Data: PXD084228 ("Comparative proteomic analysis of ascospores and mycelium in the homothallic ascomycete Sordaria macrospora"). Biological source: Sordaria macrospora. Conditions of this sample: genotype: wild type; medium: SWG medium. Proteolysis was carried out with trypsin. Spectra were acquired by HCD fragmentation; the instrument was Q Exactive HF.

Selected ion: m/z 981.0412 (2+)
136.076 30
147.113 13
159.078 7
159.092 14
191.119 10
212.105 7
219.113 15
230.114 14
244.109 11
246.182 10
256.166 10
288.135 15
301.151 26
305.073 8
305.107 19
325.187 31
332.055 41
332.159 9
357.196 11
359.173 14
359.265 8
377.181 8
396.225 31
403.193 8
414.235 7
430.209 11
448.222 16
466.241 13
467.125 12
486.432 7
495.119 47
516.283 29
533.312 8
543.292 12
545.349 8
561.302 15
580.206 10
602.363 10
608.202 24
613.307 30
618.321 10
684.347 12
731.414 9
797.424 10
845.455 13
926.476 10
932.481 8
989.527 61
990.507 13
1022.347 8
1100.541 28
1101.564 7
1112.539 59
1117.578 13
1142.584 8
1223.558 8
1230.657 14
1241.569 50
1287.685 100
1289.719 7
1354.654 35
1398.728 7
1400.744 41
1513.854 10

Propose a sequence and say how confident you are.
AFSAALLGIQGSGWGWLVK
Confidence in the match: 99%
Could also be: none in contention

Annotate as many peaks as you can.
m/z 1287.685: y12
m/z 989.527: y9
m/z 1400.744: y13
m/z 1100.541: y10-NH3
m/z 448.222: b5
m/z 219.113: b2
m/z 561.302: b6
m/z 288.135: b3-H2O
m/z 159.092: immonium W
m/z 359.173: b4-H2O
m/z 230.114: int. SAA
m/z 1230.657: y11
m/z 1117.578: y10
m/z 147.113: y1
m/z 845.455: y7
m/z 543.292: b6-H2O
m/z 244.109: int. GW
m/z 430.209: b5-H2O
m/z 246.182: y2
m/z 191.119: a2
m/z 602.363: y5
m/z 256.166: int. AAL
m/z 1513.854: y14
m/z 731.414: b8
m/z 377.181: b4
m/z 932.481: y8
m/z 545.349: y4
m/z 359.265: y3
m/z 212.105: int. SAA-H2O
m/z 159.078: int. SA
m/z 1398.728: b15-H2O

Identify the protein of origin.
Superoxide dismutase (SMACR_03915, A0A8S9A464), residues 147 to 165.

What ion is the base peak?
mz=1287.685; ion=y12; description=the last 12 residues (GIQGSGWGWLVK), charge 1+